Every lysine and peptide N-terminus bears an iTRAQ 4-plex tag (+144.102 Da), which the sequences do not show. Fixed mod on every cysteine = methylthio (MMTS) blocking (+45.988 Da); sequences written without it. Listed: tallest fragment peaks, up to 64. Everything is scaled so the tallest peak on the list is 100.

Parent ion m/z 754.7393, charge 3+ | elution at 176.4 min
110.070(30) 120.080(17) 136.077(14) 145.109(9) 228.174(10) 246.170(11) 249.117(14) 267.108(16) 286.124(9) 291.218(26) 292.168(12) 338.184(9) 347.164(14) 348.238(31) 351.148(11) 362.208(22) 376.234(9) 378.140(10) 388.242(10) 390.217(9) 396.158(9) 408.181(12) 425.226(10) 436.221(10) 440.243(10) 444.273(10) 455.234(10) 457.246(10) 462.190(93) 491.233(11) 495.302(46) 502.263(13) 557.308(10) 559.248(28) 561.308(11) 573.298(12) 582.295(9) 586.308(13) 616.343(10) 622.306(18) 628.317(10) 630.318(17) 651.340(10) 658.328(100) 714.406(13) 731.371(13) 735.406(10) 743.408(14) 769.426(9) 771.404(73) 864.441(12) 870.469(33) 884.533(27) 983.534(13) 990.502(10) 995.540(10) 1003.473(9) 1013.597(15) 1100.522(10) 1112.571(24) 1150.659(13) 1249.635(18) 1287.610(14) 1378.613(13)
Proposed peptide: SDDPVIVLEHELLYFGK
Estimated confidence: almost certain
PTMs: only the fixed ones; Molecular formula: C100[13C]6H164N22[15N]2O30; Calculated monoisotopic mass: 2261.2187 Da; Share of listed intensity explained: 57%; Source protein: Alpha-ketoacid dehydrogenase subunit beta (DN052_00380, A0A2W1K3X8); Residues: 164-180; Precursor neutral mass: 2261.196 Da; Order not shown by the fragments: S1-D2, L12-Y14
Assignments:
- 110.070: immonium H
- 120.080: immonium F
- 136.077: immonium Y
- 145.109: tag ion
- 267.108: internal-EH
- 291.218: y1
- 347.164: b2
- 348.238: y2
- 462.190: b3
- 495.302: y3
- 559.248: b4
- 630.318: a5
- 658.328: b5
- 743.408: a6
- 771.404: b6
- 870.469: b7
- 884.533: y6
- 983.534: b8
- 1013.597: y7
- 1150.659: y8
- 1249.635: b10

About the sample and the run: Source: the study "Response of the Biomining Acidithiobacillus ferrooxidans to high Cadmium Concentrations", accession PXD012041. The biological source of the sample is Acidithiobacillus ferrooxidans ATCC 53993. Sample conditions: strain: ATCC 53993; material: cells; itraq mix: control (114), adapted to 100 mM CdSO4 (115), 60 min shock in 75 mM CdSO4 (116). Proteins were cut into peptides with trypsin. These spectra were measured on TripleTOF 5600.